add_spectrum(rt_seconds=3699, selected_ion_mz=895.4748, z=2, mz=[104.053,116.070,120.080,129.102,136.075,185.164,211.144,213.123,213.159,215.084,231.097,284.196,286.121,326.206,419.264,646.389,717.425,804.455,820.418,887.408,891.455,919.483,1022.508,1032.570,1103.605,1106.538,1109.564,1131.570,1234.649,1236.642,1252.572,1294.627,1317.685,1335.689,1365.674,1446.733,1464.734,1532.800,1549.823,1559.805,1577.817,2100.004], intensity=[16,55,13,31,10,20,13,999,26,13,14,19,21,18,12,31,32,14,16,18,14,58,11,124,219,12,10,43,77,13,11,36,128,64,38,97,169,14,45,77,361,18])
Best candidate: LVAYKAASDIAMTELPP
ID confidence: high, 99%
Close rivals: nothing close
Mods: none; Calculated mass: 1788.9332 Da; Share of listed intensity explained: 89%; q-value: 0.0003; Protein match: 14-3-3 protein epsilon (YWHAE, P62261); Residues: 149-165; Order not fixed by the main ion series: L1-V2, Y4-A6
Labelled peaks: 116.070 is y1+ +P, 213.123 is y2+ +P, 326.206 is y3+ +L, 213.159 is b2+ +LV, 284.196 is b3+ +A, 646.389 is b6+ +YKA, 717.425 is b7+ +A, 804.455 is b8+ +S, 919.483 is b9+ +D, 1032.570 is b10+ +I, 1103.605 is b11+ +A, 1234.649 is b12+ +M, 1335.689 is b13+ +T, 1464.734 is b14+ +E, 1577.817 is b15+ +L, 1317.685 is b13-H2O+, 1446.733 is b14-H2O+, 1559.805 is b15-H2O+, 185.164 is a2+, 1549.823 is a15+, 211.144 is LP internal, 231.097 is TE internal, 104.053 is immonium M, 136.075 is immonium Y

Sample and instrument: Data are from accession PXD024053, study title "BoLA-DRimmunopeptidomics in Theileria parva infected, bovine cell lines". The biological material was derived from Bos taurus. The peptides were measured without protease digestion.